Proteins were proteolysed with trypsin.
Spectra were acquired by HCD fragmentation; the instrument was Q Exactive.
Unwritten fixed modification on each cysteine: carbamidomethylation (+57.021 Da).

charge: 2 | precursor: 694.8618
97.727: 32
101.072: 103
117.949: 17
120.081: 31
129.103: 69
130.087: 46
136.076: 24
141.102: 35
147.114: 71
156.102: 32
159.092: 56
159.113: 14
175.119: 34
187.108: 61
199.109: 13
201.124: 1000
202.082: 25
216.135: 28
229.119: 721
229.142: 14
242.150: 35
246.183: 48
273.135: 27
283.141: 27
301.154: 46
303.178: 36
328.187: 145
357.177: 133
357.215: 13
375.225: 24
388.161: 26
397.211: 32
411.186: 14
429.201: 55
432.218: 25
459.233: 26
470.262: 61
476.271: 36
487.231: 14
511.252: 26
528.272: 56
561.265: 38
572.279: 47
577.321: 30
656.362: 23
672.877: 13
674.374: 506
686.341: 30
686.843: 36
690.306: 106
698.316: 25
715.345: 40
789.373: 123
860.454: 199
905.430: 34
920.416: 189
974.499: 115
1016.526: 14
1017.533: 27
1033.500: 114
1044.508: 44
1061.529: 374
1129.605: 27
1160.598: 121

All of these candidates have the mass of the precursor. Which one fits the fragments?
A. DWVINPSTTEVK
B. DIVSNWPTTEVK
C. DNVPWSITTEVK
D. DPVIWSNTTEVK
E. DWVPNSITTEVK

B, i.e. DIVSNWPTTEVK. The b and y ions that match come to 5 for A, 13 for B, 5 for C, 5 for D and 5 for E.

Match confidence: confident
Identified fragments: 129.10 y1-18 | 130.09 y1-17 | 147.11 y1 | 159.09 imm W | 159.11 VS-28 internal | 187.11 VS internal | 199.11 PT internal | 201.12 a2 | 202.08 SN internal | 229.12 b2 | 246.18 y2 | 283.14 VSN-18 internal | 301.15 VSN internal | 328.19 b3 | 357.22 y3-18 | 375.23 y3 | 388.16 SNW internal | 397.21 b4-18 | 429.20 PTTE internal | 476.27 y4 | 487.23 VSNW internal | 511.25 b5-18 | 528.27 PTTEV internal | 577.32 y5 | 656.36 y6-18 | 674.37 y6 | 686.34 parent-17^2+ | 686.84 parent-17^2+ iso1 | 698.32 b6-17 | 715.35 b6 | 860.45 y7 | 974.50 y8 | 1044.51 y9-17 | 1061.53 y9 | 1160.60 y10